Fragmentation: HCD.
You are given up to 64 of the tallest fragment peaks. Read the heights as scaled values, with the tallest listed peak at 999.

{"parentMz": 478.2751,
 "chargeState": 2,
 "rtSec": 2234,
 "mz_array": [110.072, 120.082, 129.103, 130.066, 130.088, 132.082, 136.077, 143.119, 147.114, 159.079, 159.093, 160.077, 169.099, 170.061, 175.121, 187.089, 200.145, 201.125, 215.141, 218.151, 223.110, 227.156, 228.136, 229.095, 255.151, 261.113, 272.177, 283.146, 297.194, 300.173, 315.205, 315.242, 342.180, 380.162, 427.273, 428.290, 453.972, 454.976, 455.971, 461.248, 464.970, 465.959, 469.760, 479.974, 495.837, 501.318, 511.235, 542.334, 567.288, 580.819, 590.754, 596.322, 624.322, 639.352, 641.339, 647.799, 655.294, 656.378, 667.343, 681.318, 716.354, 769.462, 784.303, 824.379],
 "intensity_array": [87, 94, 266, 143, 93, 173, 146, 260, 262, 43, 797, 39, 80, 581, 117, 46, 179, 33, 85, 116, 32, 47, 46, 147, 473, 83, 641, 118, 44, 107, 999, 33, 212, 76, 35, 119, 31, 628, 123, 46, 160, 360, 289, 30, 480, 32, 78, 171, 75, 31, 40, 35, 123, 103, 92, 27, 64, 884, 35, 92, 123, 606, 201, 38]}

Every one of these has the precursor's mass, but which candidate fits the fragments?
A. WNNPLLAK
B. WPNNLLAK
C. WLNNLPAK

Answer: C, WLNNLPAK. Matched ions (b and y): 3 for A, 3 for B and 9 for C.

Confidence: 0.99
Peak labels:
315.205,y3
656.378,y6
159.093,Imm-W
272.177,a2
769.462,y7
469.760,prec-17(2+)
129.103,y1-18
147.114,y1
342.180,internal-LNN
542.334,y5
229.095,internal-NN
624.322,b5-17
428.290,y4
218.151,y2
300.173,b2
639.352,y6-17
130.088,y1-17
641.339,b5
169.099,internal-PA
511.235,b4-17
228.136,internal-LN
297.194,y3-18
201.125,y2-17